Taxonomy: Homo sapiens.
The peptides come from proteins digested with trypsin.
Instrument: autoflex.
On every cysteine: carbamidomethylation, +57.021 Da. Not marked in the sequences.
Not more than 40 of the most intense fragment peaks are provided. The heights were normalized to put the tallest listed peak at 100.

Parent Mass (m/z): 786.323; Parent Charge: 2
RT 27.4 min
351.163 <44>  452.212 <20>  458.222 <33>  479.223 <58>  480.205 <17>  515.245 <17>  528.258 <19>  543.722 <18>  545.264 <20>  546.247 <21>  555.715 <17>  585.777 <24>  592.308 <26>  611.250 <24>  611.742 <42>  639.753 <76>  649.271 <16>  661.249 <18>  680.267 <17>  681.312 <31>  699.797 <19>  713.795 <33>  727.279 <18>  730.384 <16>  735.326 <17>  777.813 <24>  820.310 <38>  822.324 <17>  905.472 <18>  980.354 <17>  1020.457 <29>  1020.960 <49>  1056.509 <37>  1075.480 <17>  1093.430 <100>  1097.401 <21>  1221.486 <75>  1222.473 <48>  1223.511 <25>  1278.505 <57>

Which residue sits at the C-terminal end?
Glutamine, Q.

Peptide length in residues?
The peptide is 13 residues long.

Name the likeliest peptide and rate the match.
{"KEAESCDCLQGFQ": "99%"}

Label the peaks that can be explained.
y3 351.163
y4 479.223
y5 592.308
b4 458.222
b5 545.264
b7 820.310
b8 980.354
b9 1093.430
b10 1221.486
b10++ 611.250
b11 1278.505
b11++ 639.753
y6-NH3 735.326
y9-NH3 1097.401
precursor-NH3++ 777.813